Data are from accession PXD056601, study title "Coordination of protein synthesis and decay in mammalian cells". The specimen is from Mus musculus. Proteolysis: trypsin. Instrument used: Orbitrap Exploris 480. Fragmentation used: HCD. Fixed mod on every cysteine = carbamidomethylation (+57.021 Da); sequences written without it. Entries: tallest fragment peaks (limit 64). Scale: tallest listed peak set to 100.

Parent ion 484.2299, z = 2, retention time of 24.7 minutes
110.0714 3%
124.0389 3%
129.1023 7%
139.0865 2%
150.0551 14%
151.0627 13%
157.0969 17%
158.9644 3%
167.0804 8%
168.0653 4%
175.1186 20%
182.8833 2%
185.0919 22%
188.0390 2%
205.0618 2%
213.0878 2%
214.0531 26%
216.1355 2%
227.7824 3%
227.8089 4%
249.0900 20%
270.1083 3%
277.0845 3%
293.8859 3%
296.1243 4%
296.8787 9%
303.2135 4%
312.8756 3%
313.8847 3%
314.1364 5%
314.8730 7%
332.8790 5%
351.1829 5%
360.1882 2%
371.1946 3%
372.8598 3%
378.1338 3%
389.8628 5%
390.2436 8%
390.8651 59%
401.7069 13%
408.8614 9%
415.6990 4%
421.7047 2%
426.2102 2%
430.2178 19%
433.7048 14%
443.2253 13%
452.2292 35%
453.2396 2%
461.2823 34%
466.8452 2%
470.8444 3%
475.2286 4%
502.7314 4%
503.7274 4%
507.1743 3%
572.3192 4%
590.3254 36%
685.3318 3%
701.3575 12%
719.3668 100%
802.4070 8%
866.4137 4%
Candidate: TM(+15.99)EEASKR
Certainty: very strong
Error: +1.2 ppm | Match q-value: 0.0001 | Source protein: Glycylpeptide N-tetradecanoyltransferase 1 (Nmt1, O70310) | Order not fixed by the main ion series: none
Annotated peaks: 175.1186 is y1, 185.0919 is b2-CH4SO, 216.1355 is int. SK, 249.0900 is b2, 277.0845 is int. M(+15.99)E, 303.2135 is y2, 314.1364 is b3-CH4SO, 351.1829 is y6-H2O++, 360.1882 is y6++, 378.1338 is b3, 390.2436 is y3, 401.7069 is y7-CH4SO++, 433.7048 is y7++, 452.2292 is parent-CH4SO++, 461.2823 is y4, 507.1743 is b4, 572.3192 is y5-H2O, 590.3254 is y5, 701.3575 is y6-H2O, 719.3668 is y6, 802.4070 is y7-CH4SO